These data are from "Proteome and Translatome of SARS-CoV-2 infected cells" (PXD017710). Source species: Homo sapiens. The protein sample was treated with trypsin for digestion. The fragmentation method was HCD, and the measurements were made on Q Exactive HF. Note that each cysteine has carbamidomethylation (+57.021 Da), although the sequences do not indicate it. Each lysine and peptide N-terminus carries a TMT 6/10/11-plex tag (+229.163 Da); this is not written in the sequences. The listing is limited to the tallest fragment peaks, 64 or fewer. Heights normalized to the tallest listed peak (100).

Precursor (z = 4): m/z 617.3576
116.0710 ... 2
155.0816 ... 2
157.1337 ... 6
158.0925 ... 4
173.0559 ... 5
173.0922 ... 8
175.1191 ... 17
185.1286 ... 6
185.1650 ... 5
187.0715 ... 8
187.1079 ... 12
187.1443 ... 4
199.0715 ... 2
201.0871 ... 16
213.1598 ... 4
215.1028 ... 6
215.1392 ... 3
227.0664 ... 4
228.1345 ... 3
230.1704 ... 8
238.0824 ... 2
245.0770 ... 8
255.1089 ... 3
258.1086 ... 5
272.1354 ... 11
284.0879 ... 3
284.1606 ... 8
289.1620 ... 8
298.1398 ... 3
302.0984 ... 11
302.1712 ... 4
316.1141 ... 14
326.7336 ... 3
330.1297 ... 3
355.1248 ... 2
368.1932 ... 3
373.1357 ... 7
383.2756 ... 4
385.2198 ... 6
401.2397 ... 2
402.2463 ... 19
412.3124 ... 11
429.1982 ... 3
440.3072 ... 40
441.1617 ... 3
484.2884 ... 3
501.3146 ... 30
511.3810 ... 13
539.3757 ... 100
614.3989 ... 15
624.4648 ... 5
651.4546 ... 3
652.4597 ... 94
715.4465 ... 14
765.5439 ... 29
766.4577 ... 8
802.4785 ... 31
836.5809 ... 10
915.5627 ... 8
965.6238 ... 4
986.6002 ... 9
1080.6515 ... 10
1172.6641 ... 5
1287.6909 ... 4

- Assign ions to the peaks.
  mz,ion
157.1337,internal IA-CO
158.0925,y1-NH3
173.0559,internal DG
173.0922,internal AE-CO
175.1191,y1
185.1286,internal IA
185.1650,internal LV-CO
187.0715,internal GE
187.1079,internal DV-CO
187.1443,internal TL-CO
201.0871,internal AE
213.1598,internal LV
215.1028,internal DV
215.1392,internal TL
227.0664,internal ED-H2O
228.1345,internal LN
230.1704,tag ion
245.0770,internal ED
258.1086,internal GEA
272.1354,y2-NH3
284.0879,internal DGE-H2O
284.1606,internal LST-H2O
289.1620,y2
302.0984,internal DGE
302.1712,internal LST
316.1141,internal AED
330.1297,internal DVD
373.1357,internal DGEA
385.2198,y3-NH3
401.2397,internal STLV
402.2463,y3
412.3124,a2
429.1982,internal IAED
440.3072,b2
484.2884,y4-NH3
501.3146,y4
511.3810,a3
539.3757,b3
614.3989,y5
624.4648,a4
652.4597,b4
715.4465,y6
765.5439,b5
802.4785,y7
836.5809,b6
915.5627,y8
965.6238,b7
986.6002,y9
1080.6515,b8
1172.6641,y11
1287.6909,y12

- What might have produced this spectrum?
  PLVIIAEDVDGEALSTLVLNR (confident, 99%)

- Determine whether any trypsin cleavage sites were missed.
  No missed sites.